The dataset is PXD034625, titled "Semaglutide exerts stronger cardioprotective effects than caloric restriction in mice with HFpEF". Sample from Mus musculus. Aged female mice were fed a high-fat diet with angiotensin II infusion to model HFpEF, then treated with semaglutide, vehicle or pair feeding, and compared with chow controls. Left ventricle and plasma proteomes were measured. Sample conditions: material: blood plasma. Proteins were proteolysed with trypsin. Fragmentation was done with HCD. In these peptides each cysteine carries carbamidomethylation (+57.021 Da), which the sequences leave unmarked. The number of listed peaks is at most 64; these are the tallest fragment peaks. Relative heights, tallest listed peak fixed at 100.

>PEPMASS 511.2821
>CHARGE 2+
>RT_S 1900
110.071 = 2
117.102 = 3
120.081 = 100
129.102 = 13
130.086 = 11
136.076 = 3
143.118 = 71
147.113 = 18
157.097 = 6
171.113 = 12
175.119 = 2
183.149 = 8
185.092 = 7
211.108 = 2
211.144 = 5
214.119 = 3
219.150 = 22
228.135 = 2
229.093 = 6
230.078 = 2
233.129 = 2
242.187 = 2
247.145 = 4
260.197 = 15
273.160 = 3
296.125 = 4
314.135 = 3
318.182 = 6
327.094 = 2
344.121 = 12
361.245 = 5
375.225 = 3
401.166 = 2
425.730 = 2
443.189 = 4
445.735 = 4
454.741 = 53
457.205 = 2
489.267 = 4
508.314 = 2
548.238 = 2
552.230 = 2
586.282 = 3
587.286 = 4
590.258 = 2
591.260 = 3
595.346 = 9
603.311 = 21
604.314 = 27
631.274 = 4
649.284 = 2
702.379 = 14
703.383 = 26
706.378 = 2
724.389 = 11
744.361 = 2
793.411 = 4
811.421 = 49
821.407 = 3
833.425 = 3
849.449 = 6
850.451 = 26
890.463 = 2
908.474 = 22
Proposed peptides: {"LPSESFTLK": "99%"}
Formula: C47H76N10O15
Theoretical neutral mass: 1020.5492 Da
Matched intensity: 53%
Bond coverage: 8 of 8
From protein: Corticosteroid-binding globulin (Serpina6, Q06770)
Location: 362-370
Residues the ladder does not order: none
Interpreted peaks:
- 147.113: y1
- 260.197: y2
- 361.245: y3
- 508.314: y4
- 595.346: y5
- 724.389: y6
- 811.421: y7
- 908.474: y8
- 454.741: y8(2+)
- 211.144: b2
- 129.102: y1-H2O
- 130.086: y1-NH3
- 242.187: y2-H2O
- 706.378: y6-H2O
- 793.411: y7-H2O
- 890.463: y8-H2O
- 445.735: y8-H2O(2+)
- 744.361: b7-H2O
- 183.149: a2
- 157.097: internal PS-CO
- 185.092: internal PS
- 296.125: internal PSE-H2O
- 314.135: internal PSE
- 401.166: internal PSES
- 548.238: internal PSESF
- 649.284: internal PSESFT
- 120.081: immonium F